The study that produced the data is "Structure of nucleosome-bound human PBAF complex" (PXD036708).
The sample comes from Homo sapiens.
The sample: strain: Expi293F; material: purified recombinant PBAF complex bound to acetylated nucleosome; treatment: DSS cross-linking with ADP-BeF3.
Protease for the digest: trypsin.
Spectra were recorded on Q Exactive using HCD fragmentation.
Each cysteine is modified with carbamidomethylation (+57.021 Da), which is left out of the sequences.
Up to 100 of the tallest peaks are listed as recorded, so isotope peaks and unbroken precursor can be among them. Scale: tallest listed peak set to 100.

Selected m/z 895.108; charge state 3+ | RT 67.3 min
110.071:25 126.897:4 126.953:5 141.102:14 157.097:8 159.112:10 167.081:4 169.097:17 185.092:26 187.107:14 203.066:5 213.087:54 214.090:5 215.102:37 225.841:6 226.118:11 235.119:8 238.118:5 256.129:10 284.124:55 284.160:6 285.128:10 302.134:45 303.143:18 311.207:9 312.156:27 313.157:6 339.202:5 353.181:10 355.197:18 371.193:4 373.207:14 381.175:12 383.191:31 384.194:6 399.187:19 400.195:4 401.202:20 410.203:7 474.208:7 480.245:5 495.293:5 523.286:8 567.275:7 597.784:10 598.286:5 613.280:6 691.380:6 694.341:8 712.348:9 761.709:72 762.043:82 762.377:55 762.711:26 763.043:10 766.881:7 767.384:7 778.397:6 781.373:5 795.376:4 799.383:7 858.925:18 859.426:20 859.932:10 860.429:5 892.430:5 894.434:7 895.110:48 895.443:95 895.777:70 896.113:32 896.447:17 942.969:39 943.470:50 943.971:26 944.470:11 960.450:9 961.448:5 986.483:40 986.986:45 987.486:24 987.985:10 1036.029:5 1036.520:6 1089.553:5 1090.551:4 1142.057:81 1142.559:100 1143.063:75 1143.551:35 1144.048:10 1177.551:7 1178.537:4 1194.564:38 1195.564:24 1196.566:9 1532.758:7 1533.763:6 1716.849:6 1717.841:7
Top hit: VDSVPDVSPAPSPAGIPHGSQTIGNHF
Posterior probability: 99%
Calculated monoisotopic mass: 2682.3038 Da
From protein: AT-rich interactive domain-containing protein 2 (ARID2, Q68CP9)
Location: 624-650
Termini: one end was not made by the enzyme
Residues whose order the peaks leave open: V1-D2, P5-D6, P9-A10, P11-S12, P13-I16, P17-H18, G19-I23, G24-N25, H26-F27
Matched peaks: 110.071 imm. H | 141.102 int. PA-CO | 157.097 int. SP-CO | 167.081 int. SP-H2O | 169.097 int. PA | 185.092 int. SP | 187.107 a2+ | 203.066 int. DS | 213.087 int. PD | 214.090 int. PD M+1 | 215.102 b2+ | 226.118 int. PAG | 235.119 int. PH | 238.118 int. SPA-H2O | 256.129 int. SPA | 284.124 b3-H2O+ | 284.160 int. SVP | 285.128 b3-H2O+ M+1 | 302.134 b3+ | 303.143 y2+ | 312.156 int. VPD | 313.157 int. VPD M+1 | 339.202 int. PAGI | 353.181 int. SPAP | 355.197 int. VSPA | 373.207 a4+ | 383.191 b4-H2O+ | 384.194 b4-H2O+ M+1 | 399.187 int. DSVP | 401.202 b4+ | 410.203 int. PSPAG | 474.208 y4+ | 480.245 b5-H2O+ | 523.286 int. PSPAGI | 567.275 int. PDVSPA | 597.784 y11++ | 598.286 y11++ M+1 | 613.280 b6+ | 694.341 b7-H2O+ | 712.348 b7+ | 766.881 y15++ | 767.384 y15++ M+1 | 781.373 b8-H2O+ | 799.383 b8+ | 858.925 y17++ | 859.426 y17++ M+1 | 859.932 y17++ M+2 | 860.429 y17++ M+3 | 895.110 prec+++ | 895.443 prec+++ M+1 | 895.777 prec+++ M+2 | 896.113 prec+++ M+3 | 942.969 y19++ | 943.470 y19++ M+1 | 943.971 y19++ M+2 | 944.470 y19++ M+3 | 960.450 y9+ | 961.448 y9+ M+1 | 986.483 y20++ | 986.986 y20++ M+1 | 987.486 y20++ M+2 | 987.985 y20++ M+3 | 1036.029 y21++ | 1142.057 y23++ | 1142.559 y23++ M+1 | 1143.063 y23++ M+2 | 1194.564 y11+ | 1195.564 y11+ M+1 | 1196.566 y11+ M+2 | 1532.758 y15+ | 1533.763 y15+ M+1 | 1716.849 y17+ | 1717.841 y17+ M+1